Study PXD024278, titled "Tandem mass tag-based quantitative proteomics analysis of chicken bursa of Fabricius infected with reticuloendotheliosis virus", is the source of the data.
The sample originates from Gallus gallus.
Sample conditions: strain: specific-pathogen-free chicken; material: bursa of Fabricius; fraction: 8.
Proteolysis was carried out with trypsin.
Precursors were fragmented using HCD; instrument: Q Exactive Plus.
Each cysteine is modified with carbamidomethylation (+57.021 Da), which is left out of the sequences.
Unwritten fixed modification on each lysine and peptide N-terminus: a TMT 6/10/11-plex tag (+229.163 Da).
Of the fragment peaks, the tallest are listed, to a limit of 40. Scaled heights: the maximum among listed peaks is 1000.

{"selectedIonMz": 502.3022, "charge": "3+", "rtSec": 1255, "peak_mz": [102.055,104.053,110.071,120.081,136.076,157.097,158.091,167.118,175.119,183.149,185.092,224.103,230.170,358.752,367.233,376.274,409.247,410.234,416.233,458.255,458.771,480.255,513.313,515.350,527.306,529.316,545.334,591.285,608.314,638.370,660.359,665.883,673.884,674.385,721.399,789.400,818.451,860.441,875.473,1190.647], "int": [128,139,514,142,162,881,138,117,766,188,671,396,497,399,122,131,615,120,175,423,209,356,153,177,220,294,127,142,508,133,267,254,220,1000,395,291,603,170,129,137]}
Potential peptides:
- GELMEAIKR (99%)
Molecular formula: C60[13C]8H119N15[15N]2O18S | Monoisotopic mass: 1503.8849 Da | Precursor mass error: -0.1 ppm | Bonds covered: 6 of 8 | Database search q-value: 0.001 | Observed mass: 1503.885 Da | Order not fixed by the main ion series: G1-E2, I7-K8
Explained peaks: 175.119 (y1), 230.170 (intact tag), 358.752 (y4 2+), 529.316 (b3), 789.400 (b5), 660.359 (b4), 515.350 (y2-NH3), 416.233 (b2), 860.441 (b6), 104.053 (imm M), 158.091 (y1-NH3), 102.055 (imm E), 545.334 (y7 2+)